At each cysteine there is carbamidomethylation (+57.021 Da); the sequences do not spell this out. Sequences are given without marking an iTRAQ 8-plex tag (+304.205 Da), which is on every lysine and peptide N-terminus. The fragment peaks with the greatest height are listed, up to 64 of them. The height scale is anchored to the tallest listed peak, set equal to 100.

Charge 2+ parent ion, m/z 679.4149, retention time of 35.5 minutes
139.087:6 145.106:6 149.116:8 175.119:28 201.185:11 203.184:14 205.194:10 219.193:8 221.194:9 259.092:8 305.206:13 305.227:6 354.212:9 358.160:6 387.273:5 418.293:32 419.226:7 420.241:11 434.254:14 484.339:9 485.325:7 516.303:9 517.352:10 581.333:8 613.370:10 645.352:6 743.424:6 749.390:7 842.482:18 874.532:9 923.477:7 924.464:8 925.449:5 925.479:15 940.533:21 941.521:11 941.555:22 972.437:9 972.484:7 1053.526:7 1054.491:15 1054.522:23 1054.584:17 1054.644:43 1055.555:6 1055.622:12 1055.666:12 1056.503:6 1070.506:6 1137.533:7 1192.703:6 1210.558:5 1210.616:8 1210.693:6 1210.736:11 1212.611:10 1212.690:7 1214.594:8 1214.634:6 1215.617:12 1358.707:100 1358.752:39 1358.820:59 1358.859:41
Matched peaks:
175.119,y1 +R
613.370,y5
940.533,y8 +VVE
418.293,b1 +L
874.532,b5
354.212,y3-NH3
Proposed sequence: LVVEELPVR
P(correct): 90%
Also possible: -
Calculated monoisotopic mass: 1356.8284 Da | Mass error: -9.6 ppm | Matched intensity: 12% | Cleavages seen: 4 of 8 | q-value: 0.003 | From protein: Titin (TTN, A0ABI8A553) | Protein's organism: Felis catus | Observed mass: 1356.815 Da

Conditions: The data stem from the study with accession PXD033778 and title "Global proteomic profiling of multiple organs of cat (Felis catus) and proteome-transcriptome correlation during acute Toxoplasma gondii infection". The sample originates from Felis catus. Sample details: time: 7 days post-infection. Enzymatic digestion was performed using trypsin. The measurements were made on TripleTOF 5600.